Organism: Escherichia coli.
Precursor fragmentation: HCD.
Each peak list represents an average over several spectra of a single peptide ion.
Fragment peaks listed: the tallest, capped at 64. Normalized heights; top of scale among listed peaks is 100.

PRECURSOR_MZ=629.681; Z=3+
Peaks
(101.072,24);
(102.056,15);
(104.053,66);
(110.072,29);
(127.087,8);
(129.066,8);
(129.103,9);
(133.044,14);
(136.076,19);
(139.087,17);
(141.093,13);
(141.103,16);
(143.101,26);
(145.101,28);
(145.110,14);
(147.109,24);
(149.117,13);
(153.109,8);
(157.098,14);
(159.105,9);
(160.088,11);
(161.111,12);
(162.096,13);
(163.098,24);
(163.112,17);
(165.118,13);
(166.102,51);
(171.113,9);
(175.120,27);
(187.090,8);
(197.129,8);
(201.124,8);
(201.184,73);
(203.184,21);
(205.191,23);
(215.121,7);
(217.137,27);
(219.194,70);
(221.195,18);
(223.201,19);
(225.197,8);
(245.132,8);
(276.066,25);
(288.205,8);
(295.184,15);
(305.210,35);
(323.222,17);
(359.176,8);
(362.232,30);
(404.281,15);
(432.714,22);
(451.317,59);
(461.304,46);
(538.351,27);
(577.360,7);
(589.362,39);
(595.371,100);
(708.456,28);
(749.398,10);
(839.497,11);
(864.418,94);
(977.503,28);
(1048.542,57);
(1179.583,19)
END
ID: (itraq8)-GVQC(cam)DLAMIGSK(itraq8)
Confidence in the match: 0.99
PTMs: an iTRAQ 8-plex tag on the N-terminus, carbamidomethylation on C4 and an iTRAQ 8-plex tag on K12; Molecular formula: C66[13C]14H139N21[15N]2O24S2; Calculated monoisotopic mass: 1886.0215 Da; Cleavages seen: 11 of 11; Protein match: ATP synthase gamma chain (atpG, P0ABA6); Protein's organism: Escherichia coli
Annotation:
101.072 Q immonium
104.053 M immonium
133.044 C(cam) immonium
171.113 internal-IG
217.137 internal-MI-CO
245.132 internal-MI
276.066 internal-C(cam)D
305.210 cleaved tag
362.232 b1
451.317 y1
461.304 b2
538.351 y2
577.360 y3-H2O
589.362 b3
595.371 y3
708.456 y4
749.398 b4
839.497 y5
864.418 b5
977.503 b6
1048.542 b7
1179.583 b8